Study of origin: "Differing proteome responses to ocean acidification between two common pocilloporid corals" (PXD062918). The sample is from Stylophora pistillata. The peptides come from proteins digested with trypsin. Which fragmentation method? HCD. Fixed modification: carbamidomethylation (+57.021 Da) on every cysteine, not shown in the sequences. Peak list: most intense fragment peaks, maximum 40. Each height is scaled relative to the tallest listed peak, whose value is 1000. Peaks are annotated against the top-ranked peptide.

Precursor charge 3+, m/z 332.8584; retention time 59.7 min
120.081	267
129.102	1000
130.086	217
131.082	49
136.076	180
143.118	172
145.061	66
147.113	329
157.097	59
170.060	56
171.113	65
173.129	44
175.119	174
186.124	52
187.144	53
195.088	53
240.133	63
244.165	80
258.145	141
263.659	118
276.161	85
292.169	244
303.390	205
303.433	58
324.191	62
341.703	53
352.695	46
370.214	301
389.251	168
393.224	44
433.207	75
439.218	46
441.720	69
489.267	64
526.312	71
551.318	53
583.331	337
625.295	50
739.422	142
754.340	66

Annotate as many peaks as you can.
175.119 y1 +R, 389.251 y3 +LT, 526.312 y4 +H, 263.659 y4^2, 583.331 y5 +G, 292.169 y5^2, 341.703 y6^2 +V, 739.422 y7 +G, 370.214 y7^2, 145.061 b2 +SG, 258.145 b3 +I, 186.124 y3-H2O^2, 240.133 b3-H2O

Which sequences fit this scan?
SGIGVGHLTR
P(correct): 99%

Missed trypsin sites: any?
Zero missed sites.

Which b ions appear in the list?
b2 and b3.